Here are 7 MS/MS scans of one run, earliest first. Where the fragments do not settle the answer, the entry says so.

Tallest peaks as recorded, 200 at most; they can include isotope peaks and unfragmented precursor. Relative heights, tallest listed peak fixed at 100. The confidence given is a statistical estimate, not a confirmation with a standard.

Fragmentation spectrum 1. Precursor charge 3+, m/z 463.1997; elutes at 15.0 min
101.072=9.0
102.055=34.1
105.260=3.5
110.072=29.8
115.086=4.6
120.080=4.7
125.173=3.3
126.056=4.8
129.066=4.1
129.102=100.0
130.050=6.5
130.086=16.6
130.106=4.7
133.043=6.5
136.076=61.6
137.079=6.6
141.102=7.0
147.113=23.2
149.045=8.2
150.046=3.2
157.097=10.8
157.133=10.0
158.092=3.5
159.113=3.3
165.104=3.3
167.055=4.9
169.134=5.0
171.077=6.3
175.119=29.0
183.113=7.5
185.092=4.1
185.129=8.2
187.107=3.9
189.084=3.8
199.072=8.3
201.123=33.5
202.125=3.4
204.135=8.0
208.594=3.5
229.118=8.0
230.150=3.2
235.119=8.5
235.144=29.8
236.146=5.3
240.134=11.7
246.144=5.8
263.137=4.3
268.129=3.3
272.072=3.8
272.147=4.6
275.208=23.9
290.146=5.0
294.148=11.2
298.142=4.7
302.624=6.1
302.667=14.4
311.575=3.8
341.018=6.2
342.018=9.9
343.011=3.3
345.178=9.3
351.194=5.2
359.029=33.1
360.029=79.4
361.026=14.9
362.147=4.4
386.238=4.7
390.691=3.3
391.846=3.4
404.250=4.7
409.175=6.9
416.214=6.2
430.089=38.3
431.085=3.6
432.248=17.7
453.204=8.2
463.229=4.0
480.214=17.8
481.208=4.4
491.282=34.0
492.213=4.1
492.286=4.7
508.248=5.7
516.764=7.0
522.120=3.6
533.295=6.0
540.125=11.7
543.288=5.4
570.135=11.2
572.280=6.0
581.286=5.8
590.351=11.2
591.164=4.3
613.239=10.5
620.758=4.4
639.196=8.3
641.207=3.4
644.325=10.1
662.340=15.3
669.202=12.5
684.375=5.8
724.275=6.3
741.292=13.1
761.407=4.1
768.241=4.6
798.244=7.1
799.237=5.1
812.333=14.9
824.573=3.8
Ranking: no peptide assigned

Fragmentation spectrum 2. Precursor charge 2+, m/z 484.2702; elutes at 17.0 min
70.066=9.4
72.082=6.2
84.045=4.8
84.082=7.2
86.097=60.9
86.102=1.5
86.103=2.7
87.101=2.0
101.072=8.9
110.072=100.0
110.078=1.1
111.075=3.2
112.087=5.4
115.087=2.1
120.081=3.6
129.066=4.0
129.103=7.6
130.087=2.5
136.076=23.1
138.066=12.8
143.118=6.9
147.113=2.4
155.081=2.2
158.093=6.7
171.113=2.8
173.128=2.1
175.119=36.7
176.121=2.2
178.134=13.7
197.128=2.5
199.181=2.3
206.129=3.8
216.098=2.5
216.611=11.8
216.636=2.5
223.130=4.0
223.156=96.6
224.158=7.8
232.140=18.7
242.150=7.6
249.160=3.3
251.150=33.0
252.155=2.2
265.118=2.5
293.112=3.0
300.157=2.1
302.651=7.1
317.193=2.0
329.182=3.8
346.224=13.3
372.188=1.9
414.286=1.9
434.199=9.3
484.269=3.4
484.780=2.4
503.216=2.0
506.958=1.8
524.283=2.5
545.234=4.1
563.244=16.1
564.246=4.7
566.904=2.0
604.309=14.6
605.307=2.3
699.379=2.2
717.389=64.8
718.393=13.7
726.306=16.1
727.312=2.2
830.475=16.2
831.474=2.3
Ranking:
* HILSQVDR, favoured, 80%
Assigned peaks: 72.08 -> imm(V), 84.05 -> imm(Q-NH3), 86.10 -> imm(L/I), 87.10 -> imm(L/I) iso1, 101.07 -> imm(Q), 110.07 -> imm(H), 111.08 -> imm(H) iso1, 112.09 -> imm(R-NH3), 158.09 -> y1-NH3, 175.12 -> y1, 176.12 -> y1 iso1, 216.10 -> int(SQ), 223.16 -> a2, 224.16 -> a2 iso1, 251.15 -> b2, 252.16 -> b2 iso1, 329.18 -> int(LSQ), 346.22 -> b3-H2O, 372.19 -> y3-NH3, 484.27 -> precursor^2, 604.31 -> y5, 605.31 -> y5 iso1, 699.38 -> y6-H2O, 717.39 -> y6, 718.39 -> y6 iso1, 830.48 -> y7, 831.47 -> y7 iso1

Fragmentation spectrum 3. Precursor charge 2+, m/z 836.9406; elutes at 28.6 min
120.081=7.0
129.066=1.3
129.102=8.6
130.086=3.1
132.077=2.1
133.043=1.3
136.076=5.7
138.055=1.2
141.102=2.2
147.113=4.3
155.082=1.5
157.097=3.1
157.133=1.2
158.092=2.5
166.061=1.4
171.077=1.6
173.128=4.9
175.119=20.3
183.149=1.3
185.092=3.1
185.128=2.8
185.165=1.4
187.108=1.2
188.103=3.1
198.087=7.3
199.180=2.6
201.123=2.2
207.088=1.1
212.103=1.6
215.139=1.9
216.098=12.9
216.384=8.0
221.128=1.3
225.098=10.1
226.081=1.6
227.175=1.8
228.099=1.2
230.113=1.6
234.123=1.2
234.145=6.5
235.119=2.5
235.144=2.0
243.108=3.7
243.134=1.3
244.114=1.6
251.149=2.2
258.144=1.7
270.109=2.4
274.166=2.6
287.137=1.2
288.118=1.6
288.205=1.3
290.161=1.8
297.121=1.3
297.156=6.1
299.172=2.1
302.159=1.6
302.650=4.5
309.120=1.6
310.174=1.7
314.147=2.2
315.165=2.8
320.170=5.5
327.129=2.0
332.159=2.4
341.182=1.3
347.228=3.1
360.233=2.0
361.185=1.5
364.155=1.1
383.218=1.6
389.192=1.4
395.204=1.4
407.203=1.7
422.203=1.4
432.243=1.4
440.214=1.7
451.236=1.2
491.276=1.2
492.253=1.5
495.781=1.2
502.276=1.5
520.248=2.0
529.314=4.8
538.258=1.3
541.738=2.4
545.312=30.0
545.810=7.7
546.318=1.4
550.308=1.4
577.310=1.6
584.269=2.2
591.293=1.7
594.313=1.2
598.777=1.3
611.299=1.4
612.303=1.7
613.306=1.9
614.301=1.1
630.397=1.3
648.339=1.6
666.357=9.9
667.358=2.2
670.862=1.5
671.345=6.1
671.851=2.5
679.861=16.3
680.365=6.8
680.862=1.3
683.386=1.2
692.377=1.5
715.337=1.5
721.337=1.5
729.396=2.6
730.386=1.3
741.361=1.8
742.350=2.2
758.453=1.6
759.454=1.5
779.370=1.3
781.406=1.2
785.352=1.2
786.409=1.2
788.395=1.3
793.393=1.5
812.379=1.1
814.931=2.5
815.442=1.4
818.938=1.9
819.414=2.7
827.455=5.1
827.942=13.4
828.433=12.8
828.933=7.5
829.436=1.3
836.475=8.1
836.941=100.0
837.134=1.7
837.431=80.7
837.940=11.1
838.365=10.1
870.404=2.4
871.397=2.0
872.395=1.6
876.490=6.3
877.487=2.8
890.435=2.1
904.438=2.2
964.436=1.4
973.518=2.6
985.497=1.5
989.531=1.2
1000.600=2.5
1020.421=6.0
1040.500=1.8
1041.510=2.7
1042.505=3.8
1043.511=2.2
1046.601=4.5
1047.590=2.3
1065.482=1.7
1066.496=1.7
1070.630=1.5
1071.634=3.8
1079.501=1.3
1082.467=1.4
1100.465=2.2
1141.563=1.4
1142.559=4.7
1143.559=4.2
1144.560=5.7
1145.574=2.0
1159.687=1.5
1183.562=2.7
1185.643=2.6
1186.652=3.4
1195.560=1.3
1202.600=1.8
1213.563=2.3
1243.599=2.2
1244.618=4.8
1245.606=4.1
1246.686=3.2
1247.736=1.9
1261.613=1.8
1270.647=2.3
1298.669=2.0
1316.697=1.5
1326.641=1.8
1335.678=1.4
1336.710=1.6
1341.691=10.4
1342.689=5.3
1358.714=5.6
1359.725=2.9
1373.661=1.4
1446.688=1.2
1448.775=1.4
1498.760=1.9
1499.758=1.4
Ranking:
* NTVPGDVSAFRPSGIR, probable, 85%
Assigned peaks: 120.08 -> imm(F), 155.08 -> int(PG), 157.10 -> int(PS-CO), 158.09 -> y1-NH3, 173.13 -> int(TV-CO), 175.12 -> y1, 185.09 -> int(PS), 187.11 -> int(VS), 188.10 -> a2, 198.09 -> b2-H2O, 201.12 -> int(TV), 216.10 -> b2, 258.14 -> int(VSA), 270.11 -> int(PGD), 288.21 -> y2, 297.16 -> b3-H2O, 315.17 -> b3, 451.24 -> b5-H2O, 495.78 -> y9^2, 529.31 -> y5, 545.31 -> y10^2, 545.81 -> y10^2 iso1, 584.27 -> b6, 594.31 -> y11-NH3^2, 612.30 -> b12-H2O^2, 670.86 -> y13-H2O^2, 671.35 -> y13-NH3^2, 671.85 -> y13-NH3^2 iso1, 679.86 -> y13^2, 680.37 -> y13^2 iso1, 680.86 -> y13^2 iso2, 729.40 -> y14^2, 741.36 -> b15-NH3^2, 827.94 -> precursor-H2O^2, 836.94 -> precursor^2, 973.52 -> y9-NH3, 1144.56 -> b11, 1244.62 -> y12-NH3, 1341.69 -> y13-NH3, 1342.69 -> y13-NH3 iso1, 1358.71 -> y13, 1359.73 -> y13 iso1, 1498.76 -> b15, 1499.76 -> b15 iso1

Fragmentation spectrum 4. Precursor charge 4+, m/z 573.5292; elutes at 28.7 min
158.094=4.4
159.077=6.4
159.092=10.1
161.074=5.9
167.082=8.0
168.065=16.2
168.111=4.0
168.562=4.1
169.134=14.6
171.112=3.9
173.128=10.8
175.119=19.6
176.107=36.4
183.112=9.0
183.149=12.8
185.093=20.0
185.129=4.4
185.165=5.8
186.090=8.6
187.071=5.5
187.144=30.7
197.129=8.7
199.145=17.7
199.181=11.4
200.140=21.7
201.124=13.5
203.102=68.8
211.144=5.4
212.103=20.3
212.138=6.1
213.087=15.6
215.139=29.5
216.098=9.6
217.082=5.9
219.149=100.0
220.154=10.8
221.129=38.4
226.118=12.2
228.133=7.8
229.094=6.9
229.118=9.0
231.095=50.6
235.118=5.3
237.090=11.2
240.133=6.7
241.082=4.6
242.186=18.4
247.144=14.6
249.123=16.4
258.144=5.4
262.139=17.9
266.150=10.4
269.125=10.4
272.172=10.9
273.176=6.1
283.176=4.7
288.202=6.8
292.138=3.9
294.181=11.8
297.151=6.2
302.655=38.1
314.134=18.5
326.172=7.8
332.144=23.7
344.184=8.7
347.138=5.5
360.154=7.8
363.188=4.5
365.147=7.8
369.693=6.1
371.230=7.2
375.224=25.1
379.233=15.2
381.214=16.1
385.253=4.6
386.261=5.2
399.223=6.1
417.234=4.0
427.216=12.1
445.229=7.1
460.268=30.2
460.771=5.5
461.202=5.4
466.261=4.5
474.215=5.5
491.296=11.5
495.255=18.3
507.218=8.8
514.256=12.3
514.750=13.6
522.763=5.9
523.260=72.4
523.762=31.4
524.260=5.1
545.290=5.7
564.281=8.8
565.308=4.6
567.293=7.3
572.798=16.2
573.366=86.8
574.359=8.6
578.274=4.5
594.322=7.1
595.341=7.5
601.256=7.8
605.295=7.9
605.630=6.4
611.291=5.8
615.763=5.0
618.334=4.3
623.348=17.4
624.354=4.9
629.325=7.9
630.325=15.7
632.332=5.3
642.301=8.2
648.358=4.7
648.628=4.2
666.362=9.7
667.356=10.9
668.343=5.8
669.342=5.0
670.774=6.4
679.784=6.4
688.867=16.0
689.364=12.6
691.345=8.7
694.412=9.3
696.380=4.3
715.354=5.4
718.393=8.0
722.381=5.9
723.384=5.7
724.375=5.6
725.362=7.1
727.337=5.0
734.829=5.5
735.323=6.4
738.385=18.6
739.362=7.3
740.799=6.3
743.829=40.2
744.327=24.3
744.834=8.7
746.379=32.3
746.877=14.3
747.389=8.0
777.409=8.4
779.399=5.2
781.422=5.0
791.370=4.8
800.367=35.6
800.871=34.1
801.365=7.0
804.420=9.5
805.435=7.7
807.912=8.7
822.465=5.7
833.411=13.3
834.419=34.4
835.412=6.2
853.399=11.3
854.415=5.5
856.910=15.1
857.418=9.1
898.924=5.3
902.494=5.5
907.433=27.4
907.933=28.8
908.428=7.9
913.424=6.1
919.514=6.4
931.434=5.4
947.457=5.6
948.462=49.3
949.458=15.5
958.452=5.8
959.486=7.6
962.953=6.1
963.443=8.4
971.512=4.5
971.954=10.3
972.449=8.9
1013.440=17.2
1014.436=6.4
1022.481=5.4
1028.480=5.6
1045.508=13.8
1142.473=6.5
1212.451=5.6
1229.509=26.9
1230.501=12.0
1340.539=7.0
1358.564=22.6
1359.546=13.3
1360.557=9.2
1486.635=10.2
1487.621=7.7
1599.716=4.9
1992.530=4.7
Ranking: not identified

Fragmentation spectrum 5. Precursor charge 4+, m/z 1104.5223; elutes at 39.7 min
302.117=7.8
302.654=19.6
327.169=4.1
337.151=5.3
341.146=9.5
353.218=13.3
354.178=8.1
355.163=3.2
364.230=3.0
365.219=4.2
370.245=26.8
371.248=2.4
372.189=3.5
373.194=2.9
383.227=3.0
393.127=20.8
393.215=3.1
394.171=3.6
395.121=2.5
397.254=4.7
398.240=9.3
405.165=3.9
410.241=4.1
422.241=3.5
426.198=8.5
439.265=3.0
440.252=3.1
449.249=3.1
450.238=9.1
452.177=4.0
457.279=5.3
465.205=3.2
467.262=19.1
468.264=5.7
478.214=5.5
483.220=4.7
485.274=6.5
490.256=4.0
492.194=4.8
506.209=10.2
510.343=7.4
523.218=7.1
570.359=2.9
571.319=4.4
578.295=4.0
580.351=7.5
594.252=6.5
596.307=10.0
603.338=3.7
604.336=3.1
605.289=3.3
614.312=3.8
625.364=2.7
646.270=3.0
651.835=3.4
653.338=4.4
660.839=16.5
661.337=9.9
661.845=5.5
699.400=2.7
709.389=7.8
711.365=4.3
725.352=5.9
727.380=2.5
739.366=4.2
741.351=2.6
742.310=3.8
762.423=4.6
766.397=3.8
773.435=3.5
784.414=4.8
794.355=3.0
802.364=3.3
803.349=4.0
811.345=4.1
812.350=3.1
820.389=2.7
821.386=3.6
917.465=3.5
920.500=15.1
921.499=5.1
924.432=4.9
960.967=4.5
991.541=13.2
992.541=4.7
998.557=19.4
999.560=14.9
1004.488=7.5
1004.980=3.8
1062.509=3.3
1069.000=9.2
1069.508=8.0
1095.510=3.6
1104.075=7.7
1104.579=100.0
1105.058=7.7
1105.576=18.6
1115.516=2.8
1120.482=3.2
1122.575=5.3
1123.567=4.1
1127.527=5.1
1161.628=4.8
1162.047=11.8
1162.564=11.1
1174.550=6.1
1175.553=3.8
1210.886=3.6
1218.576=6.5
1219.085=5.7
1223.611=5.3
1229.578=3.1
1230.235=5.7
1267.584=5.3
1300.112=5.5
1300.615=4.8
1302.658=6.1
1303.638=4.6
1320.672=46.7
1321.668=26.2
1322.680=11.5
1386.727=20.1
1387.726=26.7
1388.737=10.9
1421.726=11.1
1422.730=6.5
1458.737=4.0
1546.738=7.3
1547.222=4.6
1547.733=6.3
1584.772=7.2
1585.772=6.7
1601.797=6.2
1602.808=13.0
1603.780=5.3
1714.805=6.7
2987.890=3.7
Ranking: not identified

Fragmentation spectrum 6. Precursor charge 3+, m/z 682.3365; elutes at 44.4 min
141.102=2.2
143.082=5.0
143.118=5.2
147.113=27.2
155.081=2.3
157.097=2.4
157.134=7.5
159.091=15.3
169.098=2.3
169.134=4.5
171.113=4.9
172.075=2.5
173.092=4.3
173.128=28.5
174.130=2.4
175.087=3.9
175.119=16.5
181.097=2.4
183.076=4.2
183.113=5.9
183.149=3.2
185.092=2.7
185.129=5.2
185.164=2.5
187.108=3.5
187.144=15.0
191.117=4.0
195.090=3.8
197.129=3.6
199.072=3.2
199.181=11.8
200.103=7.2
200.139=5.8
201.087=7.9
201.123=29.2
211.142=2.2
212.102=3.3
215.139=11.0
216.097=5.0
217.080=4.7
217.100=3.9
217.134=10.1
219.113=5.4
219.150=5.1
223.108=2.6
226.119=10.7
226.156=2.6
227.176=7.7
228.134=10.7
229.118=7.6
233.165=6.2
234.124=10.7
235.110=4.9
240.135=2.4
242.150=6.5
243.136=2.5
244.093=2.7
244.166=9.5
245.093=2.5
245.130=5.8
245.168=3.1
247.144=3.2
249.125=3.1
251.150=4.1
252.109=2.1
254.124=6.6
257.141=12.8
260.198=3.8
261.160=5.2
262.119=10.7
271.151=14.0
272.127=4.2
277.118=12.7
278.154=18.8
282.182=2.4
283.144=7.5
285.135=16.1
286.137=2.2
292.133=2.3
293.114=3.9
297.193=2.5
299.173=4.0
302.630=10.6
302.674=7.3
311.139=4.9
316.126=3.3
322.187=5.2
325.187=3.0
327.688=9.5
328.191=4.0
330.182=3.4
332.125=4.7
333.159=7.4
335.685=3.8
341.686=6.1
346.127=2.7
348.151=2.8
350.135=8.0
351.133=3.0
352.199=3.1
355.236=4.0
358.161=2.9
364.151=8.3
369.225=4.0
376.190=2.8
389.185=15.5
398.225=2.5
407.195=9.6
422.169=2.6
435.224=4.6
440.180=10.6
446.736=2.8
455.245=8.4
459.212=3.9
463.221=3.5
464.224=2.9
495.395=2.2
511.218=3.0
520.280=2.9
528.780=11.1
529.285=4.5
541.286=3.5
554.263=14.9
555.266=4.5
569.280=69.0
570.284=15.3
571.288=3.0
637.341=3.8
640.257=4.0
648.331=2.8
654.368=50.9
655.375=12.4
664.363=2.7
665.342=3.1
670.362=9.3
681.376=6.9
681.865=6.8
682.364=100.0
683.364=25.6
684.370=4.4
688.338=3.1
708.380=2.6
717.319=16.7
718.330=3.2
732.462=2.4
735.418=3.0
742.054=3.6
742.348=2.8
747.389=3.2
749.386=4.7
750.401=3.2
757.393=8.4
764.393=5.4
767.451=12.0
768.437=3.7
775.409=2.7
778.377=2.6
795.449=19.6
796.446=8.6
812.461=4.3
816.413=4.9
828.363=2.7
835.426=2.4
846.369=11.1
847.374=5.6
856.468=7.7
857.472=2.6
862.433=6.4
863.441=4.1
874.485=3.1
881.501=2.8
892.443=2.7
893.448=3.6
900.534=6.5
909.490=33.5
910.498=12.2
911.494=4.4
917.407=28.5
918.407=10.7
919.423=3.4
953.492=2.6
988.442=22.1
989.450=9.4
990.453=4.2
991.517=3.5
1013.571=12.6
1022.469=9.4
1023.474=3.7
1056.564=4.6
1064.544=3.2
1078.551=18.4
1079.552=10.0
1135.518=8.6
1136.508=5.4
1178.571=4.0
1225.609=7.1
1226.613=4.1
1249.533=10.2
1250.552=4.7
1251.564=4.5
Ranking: not identified

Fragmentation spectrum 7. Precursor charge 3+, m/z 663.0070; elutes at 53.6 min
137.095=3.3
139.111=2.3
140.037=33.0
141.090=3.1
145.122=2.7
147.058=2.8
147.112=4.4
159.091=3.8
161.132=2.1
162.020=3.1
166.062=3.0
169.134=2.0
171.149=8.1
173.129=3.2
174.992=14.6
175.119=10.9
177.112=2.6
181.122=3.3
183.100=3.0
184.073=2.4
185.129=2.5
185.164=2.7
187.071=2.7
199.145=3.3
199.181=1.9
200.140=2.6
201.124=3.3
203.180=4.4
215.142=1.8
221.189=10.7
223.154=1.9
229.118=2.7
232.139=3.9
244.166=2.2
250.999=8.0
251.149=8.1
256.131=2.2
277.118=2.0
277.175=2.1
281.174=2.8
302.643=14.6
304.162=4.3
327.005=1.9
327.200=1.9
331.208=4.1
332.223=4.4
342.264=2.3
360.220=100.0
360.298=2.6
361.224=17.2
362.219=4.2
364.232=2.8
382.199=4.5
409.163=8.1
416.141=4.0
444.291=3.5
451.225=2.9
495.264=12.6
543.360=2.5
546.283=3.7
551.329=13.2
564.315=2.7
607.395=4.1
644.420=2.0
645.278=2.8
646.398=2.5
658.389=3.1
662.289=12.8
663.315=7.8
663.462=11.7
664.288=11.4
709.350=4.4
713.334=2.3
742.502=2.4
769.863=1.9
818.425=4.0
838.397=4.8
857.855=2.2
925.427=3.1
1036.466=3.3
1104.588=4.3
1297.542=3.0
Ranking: no confident match

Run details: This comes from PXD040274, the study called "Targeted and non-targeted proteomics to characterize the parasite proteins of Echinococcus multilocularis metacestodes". The sample derives from Echinococcus multilocularis. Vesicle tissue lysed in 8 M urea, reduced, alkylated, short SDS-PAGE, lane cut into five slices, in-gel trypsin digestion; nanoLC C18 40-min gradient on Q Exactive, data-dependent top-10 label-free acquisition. Recorded for this sample: material: metacestode vesicle tissue; method: nanoLC C18, Q Exactive, data-dependent label-free. Cleaved with trypsin. Fragmented by HCD.